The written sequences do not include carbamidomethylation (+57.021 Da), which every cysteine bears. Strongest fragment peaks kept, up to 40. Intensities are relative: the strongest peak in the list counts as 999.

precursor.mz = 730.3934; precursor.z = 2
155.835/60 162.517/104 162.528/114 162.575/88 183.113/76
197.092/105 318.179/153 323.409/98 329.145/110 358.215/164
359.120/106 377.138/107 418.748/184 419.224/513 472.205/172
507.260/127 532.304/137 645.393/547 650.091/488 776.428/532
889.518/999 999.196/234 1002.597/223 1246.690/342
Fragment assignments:
  318.18 y3 +GNK
  419.22 y4 +T
  532.30 y5 +I
  645.39 y6 +L
  776.43 y7 +M
  889.52 y8 +L
  1002.60 y9 +L
  1246.69 y11 +DE
  329.15 b3 +VND
  197.09 b2-NH3
  358.22 int. LLM
  359.12 int. NDE
  472.21 int. NDEL
Best candidate: VNDELLMLITGNK
Estimated confidence: confident
Alternative assignments: nothing close
Molecular formula: C63H110N16O21S
Explained intensity: 71%
Observed mass: 1458.772 Da

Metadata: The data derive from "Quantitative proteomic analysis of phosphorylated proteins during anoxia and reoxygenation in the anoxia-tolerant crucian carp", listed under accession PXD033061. The sample derives from Carassius carassius. The sample: material: brain; extract: phosphopeptides (TiO2 enrichment). The enzyme used for digestion was trypsin. Measurements were performed with Q Exactive as the instrument.